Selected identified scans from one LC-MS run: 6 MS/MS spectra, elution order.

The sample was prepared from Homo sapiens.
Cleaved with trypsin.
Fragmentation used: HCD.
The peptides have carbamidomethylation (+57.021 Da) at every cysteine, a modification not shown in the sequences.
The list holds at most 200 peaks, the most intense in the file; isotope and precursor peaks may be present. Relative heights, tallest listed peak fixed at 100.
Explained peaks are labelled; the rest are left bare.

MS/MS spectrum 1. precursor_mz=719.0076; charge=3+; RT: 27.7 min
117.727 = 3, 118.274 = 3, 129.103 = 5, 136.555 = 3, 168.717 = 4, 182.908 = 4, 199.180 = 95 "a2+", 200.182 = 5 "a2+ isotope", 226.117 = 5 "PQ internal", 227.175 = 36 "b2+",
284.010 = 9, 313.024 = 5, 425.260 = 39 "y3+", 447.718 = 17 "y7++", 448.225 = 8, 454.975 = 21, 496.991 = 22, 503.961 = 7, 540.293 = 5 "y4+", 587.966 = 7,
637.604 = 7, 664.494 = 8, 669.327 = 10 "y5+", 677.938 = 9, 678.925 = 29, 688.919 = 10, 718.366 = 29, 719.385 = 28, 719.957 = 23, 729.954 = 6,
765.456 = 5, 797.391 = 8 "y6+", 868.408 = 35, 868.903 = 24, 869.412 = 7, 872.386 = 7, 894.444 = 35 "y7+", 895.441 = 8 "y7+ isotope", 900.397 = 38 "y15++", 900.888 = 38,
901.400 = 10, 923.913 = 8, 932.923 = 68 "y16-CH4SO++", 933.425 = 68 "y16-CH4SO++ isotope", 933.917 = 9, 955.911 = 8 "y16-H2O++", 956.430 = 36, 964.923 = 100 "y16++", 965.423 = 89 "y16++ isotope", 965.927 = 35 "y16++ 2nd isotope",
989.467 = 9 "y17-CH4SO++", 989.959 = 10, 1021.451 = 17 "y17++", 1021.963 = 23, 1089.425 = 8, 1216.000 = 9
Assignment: LLEGGEERM[+15.9949]ETPQEDHLR (good)
Theoretical neutral mass: 2154.0011 Da | Precursor error: -0.1 ppm | Species: Homo sapiens

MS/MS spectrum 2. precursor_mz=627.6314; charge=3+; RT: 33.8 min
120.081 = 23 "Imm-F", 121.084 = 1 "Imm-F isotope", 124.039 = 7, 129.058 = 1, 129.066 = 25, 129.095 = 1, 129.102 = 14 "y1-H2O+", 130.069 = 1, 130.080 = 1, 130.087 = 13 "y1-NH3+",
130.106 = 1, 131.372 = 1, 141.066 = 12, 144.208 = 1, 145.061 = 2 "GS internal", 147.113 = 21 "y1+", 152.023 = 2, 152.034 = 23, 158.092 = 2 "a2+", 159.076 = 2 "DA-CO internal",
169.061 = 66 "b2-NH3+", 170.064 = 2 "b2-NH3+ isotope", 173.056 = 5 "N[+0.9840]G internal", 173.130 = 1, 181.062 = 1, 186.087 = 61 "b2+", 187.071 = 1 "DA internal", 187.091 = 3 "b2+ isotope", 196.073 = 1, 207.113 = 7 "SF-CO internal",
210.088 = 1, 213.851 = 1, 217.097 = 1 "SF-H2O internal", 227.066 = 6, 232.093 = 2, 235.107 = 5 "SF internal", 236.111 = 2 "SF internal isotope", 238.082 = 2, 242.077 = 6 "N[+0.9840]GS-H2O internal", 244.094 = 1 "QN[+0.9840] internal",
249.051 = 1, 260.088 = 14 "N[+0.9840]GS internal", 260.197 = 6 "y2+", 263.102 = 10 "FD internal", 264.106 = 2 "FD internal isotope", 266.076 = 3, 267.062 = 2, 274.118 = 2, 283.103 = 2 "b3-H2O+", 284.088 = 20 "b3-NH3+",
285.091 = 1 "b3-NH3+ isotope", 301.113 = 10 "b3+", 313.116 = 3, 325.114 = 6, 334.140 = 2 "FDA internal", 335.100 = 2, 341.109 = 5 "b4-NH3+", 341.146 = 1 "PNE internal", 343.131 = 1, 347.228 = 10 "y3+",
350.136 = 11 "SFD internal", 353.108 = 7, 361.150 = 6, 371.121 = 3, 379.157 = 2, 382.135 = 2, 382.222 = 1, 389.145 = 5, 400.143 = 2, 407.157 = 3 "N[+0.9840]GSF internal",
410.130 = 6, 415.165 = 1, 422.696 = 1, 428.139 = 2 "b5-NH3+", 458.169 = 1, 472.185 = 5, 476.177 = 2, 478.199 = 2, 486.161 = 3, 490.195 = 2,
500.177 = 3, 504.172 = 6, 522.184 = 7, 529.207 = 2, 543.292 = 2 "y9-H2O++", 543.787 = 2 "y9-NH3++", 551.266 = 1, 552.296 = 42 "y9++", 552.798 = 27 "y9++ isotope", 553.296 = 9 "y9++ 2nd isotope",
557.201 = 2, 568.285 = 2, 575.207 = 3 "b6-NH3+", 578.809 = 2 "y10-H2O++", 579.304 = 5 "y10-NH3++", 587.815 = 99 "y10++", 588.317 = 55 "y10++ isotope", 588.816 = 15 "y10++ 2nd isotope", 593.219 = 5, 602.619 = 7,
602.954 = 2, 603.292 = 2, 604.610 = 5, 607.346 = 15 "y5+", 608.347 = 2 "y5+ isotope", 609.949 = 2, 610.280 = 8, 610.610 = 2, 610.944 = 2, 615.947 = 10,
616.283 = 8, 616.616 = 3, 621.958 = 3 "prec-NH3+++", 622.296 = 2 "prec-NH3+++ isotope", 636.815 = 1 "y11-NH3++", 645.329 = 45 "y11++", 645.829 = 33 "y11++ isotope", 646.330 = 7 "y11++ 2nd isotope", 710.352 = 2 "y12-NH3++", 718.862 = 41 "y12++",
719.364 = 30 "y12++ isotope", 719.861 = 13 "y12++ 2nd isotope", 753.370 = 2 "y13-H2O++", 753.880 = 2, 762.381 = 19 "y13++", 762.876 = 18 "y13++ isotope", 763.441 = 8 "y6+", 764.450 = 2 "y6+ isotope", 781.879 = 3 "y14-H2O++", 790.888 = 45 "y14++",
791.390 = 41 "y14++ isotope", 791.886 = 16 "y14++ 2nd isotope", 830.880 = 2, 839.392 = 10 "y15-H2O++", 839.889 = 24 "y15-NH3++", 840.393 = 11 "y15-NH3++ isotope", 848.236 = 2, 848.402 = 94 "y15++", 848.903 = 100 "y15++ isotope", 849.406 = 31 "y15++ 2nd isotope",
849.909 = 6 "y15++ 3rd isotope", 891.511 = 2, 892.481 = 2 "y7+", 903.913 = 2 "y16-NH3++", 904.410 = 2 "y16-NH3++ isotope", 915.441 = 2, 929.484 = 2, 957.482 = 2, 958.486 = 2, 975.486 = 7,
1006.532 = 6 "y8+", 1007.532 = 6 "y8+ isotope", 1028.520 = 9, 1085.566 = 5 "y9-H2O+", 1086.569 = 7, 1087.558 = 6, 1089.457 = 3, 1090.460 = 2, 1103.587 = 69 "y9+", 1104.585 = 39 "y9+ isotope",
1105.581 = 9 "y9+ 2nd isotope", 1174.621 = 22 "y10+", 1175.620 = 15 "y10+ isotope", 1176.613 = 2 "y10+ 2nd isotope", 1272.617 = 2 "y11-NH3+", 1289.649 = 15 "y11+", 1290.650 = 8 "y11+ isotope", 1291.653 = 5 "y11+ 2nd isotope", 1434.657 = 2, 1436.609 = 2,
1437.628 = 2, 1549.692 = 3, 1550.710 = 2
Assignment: GQN[+0.9840]GSFDAPNERPYSLK (firm)
Theoretical neutral mass: 1879.8701 Da | Precursor error: +1.2 ppm | Species: Homo sapiens

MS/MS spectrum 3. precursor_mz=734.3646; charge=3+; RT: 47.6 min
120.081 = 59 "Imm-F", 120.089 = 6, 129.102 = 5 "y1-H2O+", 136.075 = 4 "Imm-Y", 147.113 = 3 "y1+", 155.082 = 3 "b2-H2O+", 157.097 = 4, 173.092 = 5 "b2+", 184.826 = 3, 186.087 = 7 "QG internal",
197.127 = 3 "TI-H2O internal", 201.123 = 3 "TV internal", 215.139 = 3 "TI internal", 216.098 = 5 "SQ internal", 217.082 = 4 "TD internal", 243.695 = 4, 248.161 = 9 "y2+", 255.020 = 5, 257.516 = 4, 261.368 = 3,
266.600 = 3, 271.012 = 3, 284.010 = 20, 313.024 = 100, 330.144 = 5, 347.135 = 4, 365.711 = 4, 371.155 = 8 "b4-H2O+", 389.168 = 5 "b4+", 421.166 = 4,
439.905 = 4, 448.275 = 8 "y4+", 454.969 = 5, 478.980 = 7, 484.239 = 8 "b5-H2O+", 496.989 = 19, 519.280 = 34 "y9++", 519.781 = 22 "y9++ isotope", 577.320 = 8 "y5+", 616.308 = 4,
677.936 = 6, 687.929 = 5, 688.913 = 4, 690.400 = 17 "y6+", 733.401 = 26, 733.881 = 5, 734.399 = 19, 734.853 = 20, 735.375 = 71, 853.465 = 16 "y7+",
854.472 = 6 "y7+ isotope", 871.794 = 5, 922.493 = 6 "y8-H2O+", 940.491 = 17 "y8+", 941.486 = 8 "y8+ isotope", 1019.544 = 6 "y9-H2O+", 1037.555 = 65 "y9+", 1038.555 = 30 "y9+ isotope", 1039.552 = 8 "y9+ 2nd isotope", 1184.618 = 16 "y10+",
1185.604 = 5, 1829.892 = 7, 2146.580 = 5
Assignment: ATDTINSQGQFPSYLETVTK at M+1 (good)
Theoretical neutral mass: 2199.0695 Da | Species: Homo sapiens

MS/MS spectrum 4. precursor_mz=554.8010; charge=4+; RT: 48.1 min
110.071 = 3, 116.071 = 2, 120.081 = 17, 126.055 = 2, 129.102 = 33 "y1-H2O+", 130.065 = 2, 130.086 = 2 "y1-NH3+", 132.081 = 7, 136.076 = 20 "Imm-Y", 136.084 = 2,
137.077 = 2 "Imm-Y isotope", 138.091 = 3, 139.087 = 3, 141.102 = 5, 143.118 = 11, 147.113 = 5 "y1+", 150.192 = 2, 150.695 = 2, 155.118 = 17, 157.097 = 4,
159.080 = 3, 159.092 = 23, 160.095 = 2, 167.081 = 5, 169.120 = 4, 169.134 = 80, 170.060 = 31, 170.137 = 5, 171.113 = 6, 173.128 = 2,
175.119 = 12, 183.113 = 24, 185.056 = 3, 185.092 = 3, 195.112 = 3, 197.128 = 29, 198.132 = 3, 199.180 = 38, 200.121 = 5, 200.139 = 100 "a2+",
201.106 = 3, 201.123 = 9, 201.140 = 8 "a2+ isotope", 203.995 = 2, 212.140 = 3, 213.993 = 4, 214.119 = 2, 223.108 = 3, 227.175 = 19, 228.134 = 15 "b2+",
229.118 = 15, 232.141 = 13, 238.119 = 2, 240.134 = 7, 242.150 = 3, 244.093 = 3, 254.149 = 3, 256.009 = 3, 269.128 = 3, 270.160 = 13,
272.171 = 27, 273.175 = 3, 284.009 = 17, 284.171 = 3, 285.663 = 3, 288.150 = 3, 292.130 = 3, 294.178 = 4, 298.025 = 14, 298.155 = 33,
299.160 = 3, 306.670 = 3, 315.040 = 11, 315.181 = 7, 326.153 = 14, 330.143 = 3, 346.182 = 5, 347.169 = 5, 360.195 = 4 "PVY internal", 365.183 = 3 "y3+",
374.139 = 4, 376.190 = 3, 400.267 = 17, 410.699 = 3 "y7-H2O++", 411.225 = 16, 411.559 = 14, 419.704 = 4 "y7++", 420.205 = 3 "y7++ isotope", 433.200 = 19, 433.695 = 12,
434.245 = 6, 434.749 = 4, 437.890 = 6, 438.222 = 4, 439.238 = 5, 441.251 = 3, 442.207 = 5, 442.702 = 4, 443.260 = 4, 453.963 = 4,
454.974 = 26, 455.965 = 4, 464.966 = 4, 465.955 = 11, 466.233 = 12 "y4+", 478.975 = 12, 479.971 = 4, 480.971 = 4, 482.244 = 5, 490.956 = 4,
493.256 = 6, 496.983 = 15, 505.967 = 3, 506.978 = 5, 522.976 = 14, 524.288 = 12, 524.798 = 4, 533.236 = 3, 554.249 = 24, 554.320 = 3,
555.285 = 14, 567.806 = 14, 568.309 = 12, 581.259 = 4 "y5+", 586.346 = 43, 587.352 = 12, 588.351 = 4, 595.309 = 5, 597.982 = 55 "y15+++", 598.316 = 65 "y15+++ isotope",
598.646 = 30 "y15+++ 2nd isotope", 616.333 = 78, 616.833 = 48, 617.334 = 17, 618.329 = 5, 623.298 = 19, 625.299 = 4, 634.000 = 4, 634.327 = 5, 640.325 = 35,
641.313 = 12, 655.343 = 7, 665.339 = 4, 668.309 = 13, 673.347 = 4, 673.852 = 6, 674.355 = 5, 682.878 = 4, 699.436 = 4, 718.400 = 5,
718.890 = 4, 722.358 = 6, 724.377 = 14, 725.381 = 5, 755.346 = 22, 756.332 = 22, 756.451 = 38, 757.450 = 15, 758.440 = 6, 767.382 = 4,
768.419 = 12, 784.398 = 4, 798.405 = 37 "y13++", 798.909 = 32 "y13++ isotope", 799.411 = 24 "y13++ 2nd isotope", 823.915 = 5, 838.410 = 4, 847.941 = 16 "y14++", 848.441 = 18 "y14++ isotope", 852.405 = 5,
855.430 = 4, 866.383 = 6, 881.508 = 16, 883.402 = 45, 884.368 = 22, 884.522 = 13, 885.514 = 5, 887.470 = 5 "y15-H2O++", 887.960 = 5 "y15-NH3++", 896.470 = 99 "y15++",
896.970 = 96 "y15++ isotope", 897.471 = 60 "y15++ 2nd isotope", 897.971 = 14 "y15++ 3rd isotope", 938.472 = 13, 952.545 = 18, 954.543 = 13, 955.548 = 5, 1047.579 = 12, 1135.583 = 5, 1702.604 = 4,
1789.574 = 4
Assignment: NLPVPVYLRPLDEKDTSMK at M+1 (good)
Theoretical neutral mass: 2214.1718 Da | Species: Homo sapiens

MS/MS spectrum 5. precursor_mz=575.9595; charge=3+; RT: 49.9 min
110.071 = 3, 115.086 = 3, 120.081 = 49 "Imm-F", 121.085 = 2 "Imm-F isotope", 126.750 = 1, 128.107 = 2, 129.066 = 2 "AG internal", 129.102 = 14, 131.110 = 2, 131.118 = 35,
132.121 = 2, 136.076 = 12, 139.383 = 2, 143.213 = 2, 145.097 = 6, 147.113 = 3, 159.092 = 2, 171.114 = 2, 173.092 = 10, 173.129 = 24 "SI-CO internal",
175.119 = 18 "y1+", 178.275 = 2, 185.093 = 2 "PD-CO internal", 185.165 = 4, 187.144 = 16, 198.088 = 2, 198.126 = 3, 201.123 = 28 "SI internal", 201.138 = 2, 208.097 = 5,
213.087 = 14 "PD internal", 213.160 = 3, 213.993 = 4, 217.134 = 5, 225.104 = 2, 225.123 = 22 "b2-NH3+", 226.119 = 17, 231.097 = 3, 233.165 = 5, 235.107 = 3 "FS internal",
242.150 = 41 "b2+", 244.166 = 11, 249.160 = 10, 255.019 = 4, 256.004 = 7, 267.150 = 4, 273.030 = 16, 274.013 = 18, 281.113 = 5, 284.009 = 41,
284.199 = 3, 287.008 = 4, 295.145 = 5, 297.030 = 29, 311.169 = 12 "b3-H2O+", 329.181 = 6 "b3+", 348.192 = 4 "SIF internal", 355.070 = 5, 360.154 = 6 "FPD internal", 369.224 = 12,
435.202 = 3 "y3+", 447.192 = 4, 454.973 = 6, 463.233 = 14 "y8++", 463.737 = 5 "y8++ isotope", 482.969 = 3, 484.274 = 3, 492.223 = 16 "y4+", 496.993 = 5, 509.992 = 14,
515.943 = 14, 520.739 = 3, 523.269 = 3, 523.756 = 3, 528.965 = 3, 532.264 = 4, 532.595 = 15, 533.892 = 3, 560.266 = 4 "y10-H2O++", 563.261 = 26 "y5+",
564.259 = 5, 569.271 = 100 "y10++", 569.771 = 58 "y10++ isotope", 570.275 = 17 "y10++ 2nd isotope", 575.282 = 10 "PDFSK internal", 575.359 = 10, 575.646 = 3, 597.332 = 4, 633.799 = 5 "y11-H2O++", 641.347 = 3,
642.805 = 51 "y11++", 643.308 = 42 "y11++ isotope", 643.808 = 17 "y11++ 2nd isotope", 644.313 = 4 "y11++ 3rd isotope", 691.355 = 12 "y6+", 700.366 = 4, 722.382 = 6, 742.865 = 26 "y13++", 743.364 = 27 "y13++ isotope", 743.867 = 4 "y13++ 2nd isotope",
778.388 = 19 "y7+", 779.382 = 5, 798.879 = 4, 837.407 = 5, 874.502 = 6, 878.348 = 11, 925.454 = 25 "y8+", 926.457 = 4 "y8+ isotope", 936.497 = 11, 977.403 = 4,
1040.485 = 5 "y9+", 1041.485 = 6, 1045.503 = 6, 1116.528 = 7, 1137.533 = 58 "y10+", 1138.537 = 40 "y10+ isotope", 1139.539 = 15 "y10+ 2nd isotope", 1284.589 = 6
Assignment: LQSIFPDFSKAGMER (firm)
Theoretical neutral mass: 1724.8556 Da | Precursor error: +0.6 ppm | Species: Homo sapiens

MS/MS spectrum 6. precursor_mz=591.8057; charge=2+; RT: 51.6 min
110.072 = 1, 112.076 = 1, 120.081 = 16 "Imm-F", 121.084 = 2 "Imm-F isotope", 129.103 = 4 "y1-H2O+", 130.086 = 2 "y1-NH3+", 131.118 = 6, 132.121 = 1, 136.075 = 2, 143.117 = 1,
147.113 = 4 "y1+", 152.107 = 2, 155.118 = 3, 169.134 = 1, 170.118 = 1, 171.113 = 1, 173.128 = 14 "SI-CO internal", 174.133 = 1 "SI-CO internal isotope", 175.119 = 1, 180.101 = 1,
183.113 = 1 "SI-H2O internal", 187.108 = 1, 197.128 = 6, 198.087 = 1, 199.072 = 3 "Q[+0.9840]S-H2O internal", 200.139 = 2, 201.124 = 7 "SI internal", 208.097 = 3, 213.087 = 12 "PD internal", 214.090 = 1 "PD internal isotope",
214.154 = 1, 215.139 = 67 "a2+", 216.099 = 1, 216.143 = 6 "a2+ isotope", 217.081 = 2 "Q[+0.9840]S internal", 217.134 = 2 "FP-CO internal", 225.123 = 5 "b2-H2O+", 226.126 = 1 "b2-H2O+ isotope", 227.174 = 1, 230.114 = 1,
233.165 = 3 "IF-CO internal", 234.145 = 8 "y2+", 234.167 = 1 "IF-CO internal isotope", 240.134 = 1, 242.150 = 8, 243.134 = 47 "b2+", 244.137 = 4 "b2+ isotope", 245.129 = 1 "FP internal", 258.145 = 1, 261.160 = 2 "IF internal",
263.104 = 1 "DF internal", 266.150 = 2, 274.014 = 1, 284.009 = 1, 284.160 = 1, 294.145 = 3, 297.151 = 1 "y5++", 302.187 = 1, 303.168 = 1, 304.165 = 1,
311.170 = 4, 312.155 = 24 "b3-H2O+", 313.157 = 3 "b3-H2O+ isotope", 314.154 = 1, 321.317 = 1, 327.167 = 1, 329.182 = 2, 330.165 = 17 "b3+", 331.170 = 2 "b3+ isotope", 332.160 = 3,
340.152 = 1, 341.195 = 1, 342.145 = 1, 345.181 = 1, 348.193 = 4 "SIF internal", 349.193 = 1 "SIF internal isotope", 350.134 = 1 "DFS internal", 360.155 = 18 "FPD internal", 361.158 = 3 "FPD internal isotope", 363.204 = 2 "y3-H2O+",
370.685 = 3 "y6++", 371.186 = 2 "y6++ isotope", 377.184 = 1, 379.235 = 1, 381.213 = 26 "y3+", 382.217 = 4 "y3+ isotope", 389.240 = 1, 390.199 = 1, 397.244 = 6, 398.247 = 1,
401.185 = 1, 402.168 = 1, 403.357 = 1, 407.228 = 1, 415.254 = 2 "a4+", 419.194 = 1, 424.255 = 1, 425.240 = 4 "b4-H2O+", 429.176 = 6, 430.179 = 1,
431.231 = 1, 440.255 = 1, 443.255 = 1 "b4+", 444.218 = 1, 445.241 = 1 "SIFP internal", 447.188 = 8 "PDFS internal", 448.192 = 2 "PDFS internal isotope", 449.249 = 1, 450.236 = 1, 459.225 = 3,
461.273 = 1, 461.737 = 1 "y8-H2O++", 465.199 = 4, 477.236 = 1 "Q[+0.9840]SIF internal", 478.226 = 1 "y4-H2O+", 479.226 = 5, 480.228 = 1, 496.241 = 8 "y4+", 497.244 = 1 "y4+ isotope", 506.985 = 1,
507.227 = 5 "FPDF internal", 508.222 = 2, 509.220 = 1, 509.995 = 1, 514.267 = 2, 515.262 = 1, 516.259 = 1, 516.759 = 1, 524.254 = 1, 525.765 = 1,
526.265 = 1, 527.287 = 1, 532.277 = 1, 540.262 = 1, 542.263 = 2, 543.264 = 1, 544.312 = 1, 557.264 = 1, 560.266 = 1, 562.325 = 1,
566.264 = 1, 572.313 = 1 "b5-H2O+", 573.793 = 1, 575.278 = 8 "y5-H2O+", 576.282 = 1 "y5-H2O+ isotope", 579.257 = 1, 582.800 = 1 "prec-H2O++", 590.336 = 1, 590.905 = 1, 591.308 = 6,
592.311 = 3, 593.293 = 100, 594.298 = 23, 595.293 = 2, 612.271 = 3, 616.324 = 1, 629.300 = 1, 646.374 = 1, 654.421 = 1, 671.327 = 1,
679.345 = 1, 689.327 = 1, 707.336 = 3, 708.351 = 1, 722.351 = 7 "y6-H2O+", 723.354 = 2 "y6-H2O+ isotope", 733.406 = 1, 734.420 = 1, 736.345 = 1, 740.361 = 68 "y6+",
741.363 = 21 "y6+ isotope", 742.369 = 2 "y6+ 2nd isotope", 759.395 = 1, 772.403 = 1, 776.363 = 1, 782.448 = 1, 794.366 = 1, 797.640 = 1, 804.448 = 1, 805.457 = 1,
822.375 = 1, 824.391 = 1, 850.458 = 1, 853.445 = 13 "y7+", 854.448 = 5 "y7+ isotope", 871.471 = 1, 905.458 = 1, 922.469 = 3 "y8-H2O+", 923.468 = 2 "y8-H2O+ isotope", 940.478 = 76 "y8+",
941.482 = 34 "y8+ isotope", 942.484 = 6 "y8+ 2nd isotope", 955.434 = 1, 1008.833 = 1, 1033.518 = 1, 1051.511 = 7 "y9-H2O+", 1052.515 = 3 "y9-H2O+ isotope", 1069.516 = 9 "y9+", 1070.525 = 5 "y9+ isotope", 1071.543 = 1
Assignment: LQ[+0.9840]SIFPDFSK (firm)
Theoretical neutral mass: 1181.5968 Da | Precursor error: +0.0 ppm | Species: Homo sapiens